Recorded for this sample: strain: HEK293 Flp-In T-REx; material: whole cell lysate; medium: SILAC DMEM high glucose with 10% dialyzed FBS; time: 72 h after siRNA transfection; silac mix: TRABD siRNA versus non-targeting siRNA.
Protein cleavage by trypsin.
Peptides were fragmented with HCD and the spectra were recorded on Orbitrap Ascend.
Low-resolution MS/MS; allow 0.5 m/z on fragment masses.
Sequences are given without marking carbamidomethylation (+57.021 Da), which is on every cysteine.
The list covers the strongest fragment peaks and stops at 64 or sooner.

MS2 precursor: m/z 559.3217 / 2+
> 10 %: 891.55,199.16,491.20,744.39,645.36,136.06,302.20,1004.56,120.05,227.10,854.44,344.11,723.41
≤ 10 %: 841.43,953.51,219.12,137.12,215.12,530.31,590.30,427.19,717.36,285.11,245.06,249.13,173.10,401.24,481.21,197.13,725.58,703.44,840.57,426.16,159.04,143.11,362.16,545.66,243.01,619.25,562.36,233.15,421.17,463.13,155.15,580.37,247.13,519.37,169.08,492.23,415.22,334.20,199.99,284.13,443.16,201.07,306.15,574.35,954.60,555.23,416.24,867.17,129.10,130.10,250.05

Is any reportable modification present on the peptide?
Yes, specifically a heavy SILAC label on K9.

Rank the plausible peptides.
- IIFVDEVFK(+8.01) (confident)

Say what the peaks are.
120.05,immonium F
155.15,y1
199.16,a2
227.10,b2
284.13,y2-18
285.11,y2-17
302.20,y2
401.24,y3
530.31,y4
645.36,y5
717.36,b6
744.39,y6
891.55,y7
1004.56,y8